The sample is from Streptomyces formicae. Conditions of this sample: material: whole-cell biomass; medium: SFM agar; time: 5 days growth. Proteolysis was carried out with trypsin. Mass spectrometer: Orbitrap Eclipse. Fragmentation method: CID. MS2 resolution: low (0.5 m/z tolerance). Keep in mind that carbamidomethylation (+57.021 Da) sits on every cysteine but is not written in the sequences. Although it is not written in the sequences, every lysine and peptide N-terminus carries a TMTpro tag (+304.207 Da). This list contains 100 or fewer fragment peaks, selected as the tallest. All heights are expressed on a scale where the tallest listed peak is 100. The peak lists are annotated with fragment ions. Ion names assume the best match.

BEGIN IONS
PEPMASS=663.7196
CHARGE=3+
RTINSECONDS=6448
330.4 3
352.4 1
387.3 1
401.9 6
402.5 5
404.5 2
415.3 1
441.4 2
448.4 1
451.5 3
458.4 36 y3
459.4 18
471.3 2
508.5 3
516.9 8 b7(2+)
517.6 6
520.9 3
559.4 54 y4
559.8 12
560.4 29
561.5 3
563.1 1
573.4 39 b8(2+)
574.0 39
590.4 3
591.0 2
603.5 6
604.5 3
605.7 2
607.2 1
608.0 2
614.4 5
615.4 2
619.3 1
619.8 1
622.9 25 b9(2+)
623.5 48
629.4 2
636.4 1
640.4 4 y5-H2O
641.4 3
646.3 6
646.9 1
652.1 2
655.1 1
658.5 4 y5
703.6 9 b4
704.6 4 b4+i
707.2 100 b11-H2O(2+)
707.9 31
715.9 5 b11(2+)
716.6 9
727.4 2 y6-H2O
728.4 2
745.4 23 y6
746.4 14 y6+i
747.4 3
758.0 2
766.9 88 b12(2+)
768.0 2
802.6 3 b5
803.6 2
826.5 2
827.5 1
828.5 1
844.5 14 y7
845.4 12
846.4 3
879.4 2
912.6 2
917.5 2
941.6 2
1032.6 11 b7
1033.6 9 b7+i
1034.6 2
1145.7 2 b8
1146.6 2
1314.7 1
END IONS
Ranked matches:
  VSLVVDDIVSVTPWR - 90%
Modifications: only the fixed ones
Chemical formula: C85[13C]7H150N20[15N]2O26
Calculated mass: 1988.1267 Da
Explained intensity: 59%
Source protein: Pyridoxamine 5'-phosphate oxidase N-terminal domain-containing protein (KY5_6381c, A0A291QI50)
Position in protein: 66-80
Taxon: Streptomyces formicae